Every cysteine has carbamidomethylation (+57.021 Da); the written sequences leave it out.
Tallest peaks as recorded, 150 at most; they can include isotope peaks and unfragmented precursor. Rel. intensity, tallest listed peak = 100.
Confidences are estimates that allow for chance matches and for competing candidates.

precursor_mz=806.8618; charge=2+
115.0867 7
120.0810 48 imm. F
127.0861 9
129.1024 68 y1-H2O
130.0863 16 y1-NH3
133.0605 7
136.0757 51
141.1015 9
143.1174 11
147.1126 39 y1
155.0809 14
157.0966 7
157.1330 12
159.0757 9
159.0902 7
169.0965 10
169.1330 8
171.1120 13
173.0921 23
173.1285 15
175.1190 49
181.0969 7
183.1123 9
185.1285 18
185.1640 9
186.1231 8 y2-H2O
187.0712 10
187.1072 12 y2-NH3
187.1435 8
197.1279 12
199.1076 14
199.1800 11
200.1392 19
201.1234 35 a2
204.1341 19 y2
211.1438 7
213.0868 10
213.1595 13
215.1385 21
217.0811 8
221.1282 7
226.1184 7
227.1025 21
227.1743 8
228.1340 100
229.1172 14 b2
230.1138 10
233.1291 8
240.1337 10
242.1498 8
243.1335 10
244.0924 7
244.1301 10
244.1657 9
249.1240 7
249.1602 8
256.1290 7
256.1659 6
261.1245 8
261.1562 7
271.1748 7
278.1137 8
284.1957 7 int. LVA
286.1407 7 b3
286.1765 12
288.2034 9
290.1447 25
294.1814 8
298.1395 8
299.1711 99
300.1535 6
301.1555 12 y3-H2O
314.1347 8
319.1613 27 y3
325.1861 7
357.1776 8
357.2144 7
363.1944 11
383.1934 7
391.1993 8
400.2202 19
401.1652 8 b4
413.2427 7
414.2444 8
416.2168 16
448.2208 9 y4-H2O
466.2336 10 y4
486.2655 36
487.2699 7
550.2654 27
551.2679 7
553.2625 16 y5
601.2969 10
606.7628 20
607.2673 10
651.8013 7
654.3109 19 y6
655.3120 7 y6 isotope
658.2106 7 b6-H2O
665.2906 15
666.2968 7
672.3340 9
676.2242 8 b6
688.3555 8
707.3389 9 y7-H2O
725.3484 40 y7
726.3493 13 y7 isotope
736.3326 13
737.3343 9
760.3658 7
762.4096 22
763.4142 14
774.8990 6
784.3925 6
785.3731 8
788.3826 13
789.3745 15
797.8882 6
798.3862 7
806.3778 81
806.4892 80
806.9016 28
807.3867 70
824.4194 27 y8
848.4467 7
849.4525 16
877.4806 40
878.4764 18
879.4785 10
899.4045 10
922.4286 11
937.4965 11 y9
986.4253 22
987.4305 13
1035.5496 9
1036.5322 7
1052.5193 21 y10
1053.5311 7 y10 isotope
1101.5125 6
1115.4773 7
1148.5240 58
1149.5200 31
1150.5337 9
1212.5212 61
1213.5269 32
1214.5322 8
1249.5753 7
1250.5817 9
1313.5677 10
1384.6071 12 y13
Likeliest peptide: IDGN(+0.98)CDLVATSFDGK
Assignment confidence: 98%
Monoisotopic mass: 1611.7087 Da | Mass error: +0.2 ppm | Bond coverage: 13 of 14 | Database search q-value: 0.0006

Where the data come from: Protein digestion was performed with trypsin. These are HCD spectra acquired on Q Exactive Plus.